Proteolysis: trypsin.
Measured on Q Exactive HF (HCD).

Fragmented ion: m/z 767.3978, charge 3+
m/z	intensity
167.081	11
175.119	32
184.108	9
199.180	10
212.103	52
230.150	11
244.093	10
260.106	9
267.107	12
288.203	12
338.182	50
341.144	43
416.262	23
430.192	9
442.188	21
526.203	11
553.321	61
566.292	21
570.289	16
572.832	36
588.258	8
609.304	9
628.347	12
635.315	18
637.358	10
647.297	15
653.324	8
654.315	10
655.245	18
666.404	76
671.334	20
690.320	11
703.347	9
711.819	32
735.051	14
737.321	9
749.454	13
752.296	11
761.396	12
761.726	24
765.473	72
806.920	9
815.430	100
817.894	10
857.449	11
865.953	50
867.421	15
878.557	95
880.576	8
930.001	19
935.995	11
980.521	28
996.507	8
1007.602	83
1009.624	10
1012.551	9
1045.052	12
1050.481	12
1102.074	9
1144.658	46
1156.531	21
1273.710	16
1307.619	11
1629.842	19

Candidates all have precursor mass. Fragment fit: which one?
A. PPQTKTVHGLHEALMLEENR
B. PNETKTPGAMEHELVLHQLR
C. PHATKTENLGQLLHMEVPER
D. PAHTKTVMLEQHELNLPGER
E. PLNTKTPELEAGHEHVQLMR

Option B. Matched b and y ion counts: 2 for A, 28 for B, 2 for C, 2 for D and 2 for E.

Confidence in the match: almost certain, 99%
Annotation: {"175.12": "y1", "288.20": "y2", "416.26": "y3", "553.32": "y4", "666.40": "y5", "765.47": "y6", "878.56": "y7", "1007.60": "y8", "1144.66": "y9", "572.83": "y9^2", "1273.71": "y10", "637.36": "y10^2", "1629.84": "y14", "815.43": "y14^2", "865.95": "y15^2", "930.00": "y16^2", "980.52": "y17^2", "1045.05": "y18^2", "1102.07": "y19^2", "735.05": "y19^3", "212.10": "b2", "341.14": "b3", "442.19": "b4", "570.29": "b5", "671.33": "b6", "1156.53": "b11", "647.30": "b12^2", "711.82": "b13^2", "817.89": "b15^2", "628.35": "y10-H2O^2", "806.92": "y14-NH3^2", "857.45": "y15-NH3^2", "653.32": "b6-H2O", "654.32": "b6-NH3", "184.11": "a2", "761.40": "p-H2O^3", "761.73": "p-NH3^3", "230.15": "int. TK", "244.09": "int. NE", "260.11": "int. GAM", "267.11": "int. EH"}